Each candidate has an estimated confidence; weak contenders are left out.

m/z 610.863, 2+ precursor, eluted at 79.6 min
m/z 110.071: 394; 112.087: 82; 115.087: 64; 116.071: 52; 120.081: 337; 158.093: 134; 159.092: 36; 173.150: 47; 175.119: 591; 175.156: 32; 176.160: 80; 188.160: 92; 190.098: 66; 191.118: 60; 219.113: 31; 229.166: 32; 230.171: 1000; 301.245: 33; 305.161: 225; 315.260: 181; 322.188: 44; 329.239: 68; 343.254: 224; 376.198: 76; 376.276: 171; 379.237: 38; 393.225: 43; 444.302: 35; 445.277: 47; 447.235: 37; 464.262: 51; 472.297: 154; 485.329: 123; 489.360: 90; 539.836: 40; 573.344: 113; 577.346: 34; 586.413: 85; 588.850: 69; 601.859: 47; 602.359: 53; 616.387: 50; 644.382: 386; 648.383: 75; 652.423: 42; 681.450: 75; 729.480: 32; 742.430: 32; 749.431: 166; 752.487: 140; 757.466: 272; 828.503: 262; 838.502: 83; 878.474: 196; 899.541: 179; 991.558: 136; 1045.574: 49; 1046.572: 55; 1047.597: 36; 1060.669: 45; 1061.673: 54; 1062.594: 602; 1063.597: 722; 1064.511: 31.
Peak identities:
175.119,y1 +R
322.188,y2 +F
393.225,y3 +A
464.262,y4 +A
577.346,y5 +I
648.383,y6 +A
749.431,y7 +T
878.474,y8 +E
343.254,b1 +[TMT6plex]-L
472.297,b2 +E
573.344,b3 +T
644.382,b4 +A
757.466,b5 +I
828.503,b6 +A
899.541,b7 +A
158.093,y1-NH3
305.161,y2-NH3
376.198,y3-NH3
447.235,y4-NH3
315.260,a1
444.302,a2
616.387,a4
729.480,a5
601.859,precursor-H2O^2+
191.118,internal-AF-CO
219.113,internal-AF
112.087,imm(R-NH3)
120.081,imm(F)
230.171,cleaved tag
602.359,precursor-H2O^2+ 13C
Peptide call: [TMT6plex]-LETAIAAFR
Confidence in the match: near certain, 99%
Intensity explained: 58% | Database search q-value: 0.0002 | Protein: DUF4349 domain-containing protein (Synpcc7942_2241, Q31KZ8) | Position in protein: 113-121 | Order not fixed by the main ion series: none
Probable second peptide in the scan: [TMT6plex]-LAAPVAHVWYLK[TMT6plex]/3 at m/z 609.37, with y1 376.276, b3 485.329, y2 489.360, y3 652.423, b5 681.450, b6 752.487, y4 838.502

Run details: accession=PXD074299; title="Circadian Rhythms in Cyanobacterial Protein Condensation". Taxon: Synechococcus elongatus PCC 7942 = FACHB-805. Sample details: strain: PCC 7942; time: dusk; extract: insoluble pellet fraction. Digestion of the proteins employed trypsin. Instrument used: Orbitrap Fusion Lumos. Fragmentation used: HCD.